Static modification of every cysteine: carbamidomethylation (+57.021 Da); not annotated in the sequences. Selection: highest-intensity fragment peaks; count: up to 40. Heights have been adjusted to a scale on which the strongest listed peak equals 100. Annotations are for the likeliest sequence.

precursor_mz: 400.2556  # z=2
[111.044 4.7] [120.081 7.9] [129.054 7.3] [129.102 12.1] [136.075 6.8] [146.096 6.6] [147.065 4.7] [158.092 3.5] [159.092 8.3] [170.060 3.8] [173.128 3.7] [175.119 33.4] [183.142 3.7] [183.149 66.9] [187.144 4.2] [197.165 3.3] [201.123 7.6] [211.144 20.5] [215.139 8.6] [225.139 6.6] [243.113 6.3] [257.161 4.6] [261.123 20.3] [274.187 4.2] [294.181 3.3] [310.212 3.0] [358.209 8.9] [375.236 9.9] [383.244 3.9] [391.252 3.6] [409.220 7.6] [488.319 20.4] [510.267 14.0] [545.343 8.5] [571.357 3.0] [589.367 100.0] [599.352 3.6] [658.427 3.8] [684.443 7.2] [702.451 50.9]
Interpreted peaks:
* 158.092 = y1-NH3
* 173.128 = int(TV-CO)
* 175.119 = y1
* 183.149 = a2
* 187.144 = int(LT-CO)
* 201.123 = int(TV)
* 211.144 = b2
* 215.139 = int(LT)
* 257.161 = y2-NH3
* 274.187 = y2
* 294.181 = b3-H2O
* 358.209 = y3-NH3
* 375.236 = y3
* 391.252 = p-H2O²⁺
* 488.319 = y4
* 571.357 = y5-H2O
* 589.367 = y5
* 684.443 = y6-H2O
* 702.451 = y6
ID: PLTITVR 0.99
Modified residues: none; Formula: C36H66N10O10; Monoisotopic mass: 798.4963 Da; Protein's organism: Bos taurus

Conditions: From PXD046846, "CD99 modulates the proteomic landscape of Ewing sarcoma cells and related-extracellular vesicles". Biological source: Homo sapiens. Cleavage enzyme: trypsin. The instrument was Q Exactive.